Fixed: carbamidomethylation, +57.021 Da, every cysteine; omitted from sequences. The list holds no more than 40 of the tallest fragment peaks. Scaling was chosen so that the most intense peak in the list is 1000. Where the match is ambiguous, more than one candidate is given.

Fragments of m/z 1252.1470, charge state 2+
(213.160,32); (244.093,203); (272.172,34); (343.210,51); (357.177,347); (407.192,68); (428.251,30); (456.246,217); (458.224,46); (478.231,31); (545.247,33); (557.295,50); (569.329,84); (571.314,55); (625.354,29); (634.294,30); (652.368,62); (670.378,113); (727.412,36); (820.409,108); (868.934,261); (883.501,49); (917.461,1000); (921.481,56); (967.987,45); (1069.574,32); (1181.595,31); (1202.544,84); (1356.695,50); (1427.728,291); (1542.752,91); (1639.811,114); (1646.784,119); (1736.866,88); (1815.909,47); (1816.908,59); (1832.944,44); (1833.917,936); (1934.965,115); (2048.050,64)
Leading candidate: DQLVLTPPPN(+0.98)AWTGEGVGVVEAPR
Confidence: 99%
Modified residues: deamidation on N10
Formula: C112H175N29O36
Calculated monoisotopic mass: 2502.2755 Da
Matched intensity: 89%
Cleavages seen: 16 of 23
Protein: NAD-reducing hydrogenase HoxS subunit beta (hoxH, P22320)
Precursor neutral mass: 2502.279 Da
Order not shown by the fragments: D1-Q2, W12-T13, G14-E15, G16-V17, V19-E21, P23-R24
Peak annotations:
213.160  internal LV
244.093  b2
272.172  y2
343.210  y3
357.177  b3
407.192  internal PPPN(+0.98)
428.251  a4
456.246  b4
478.231  internal PPPN(+0.98)A
569.329  b5
652.368  b6-H2O
670.378  b6
727.412  y7
820.409  y16++
868.934  y17++
883.501  y9
917.461  y18++
967.987  y19++
1069.574  y11
1356.695  y13
1427.728  y14
1542.752  y15
1639.811  y16
1736.866  y17
1815.909  b18-H2O
1816.908  b18-H2O isotope
1833.917  b18
1934.965  y19
2048.050  y20

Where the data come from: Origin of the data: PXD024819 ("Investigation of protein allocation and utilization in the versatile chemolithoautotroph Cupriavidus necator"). The sample comes from Cupriavidus necator H16. Conditions of this sample: strain: H16 (DSM 428); genome: GCA_000009285.2; material: whole cells; setting: chemostat steady state; medium: minimal medium, ammonium limitation (fructose carbon source); dilution rate: 0.25 per hour. Proteolysis was carried out with trypsin. Setup: Q Exactive HF, HCD.